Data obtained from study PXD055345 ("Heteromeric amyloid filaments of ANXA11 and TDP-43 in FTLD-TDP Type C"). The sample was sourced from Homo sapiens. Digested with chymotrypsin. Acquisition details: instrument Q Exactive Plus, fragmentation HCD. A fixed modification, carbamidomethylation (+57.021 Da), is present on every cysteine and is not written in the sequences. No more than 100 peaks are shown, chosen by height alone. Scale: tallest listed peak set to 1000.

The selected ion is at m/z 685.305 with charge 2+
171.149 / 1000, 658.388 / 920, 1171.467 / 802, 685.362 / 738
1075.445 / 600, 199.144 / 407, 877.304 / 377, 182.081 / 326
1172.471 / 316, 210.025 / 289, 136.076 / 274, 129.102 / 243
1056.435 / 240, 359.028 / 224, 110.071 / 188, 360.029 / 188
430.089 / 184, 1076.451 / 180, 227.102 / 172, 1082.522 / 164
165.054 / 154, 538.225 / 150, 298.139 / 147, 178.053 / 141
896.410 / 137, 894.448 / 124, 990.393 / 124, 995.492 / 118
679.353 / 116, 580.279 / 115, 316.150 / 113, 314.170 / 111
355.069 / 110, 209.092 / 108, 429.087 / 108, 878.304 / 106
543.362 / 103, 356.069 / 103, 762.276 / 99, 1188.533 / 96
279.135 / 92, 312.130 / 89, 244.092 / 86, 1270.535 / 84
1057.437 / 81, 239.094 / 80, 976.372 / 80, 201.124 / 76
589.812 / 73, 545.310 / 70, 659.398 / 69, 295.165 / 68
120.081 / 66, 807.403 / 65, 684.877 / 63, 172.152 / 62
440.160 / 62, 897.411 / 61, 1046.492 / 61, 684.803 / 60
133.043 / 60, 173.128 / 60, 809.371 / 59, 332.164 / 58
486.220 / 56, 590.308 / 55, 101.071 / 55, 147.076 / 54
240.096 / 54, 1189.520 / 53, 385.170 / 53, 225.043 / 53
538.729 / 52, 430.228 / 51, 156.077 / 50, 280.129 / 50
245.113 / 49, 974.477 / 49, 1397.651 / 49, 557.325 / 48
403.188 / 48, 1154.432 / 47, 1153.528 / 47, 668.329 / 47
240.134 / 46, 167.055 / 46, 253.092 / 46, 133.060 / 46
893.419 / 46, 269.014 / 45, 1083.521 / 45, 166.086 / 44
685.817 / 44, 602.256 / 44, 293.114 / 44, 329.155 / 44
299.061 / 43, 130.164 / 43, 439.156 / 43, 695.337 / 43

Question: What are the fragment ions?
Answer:
182.081 y(1)
295.165 y(2)
695.337 y(5)
809.371 y(6)
896.410 y(7)
1056.435 y(8)
1171.467 y(9)
1270.535 y(10)
199.144 b(2)
314.170 b(3)
1075.445 b(9)
538.225 b(9)++
1188.533 b(10)
1154.432 y(9)-NH3
171.149 a(2)
133.043 C(cam) immonium
136.076 Y immonium
172.152 a(2) M+1
538.729 b(9)++ M+1
897.411 y(7) M+1
1057.437 y(8) M+1
1076.451 b(9) M+1
1172.471 y(9) M+1

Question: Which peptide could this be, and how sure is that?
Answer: VVDCSNREDIY (0.99)

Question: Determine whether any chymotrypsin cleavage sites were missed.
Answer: None.

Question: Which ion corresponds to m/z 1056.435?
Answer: m/z 1056.435 is y(8): the last 8 residues (CSNREDIY), charge 1+.

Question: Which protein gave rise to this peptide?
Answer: Estradiol 17-beta-dehydrogenase 11 (HSD17B11, Q8NBQ5), residues 91 to 101.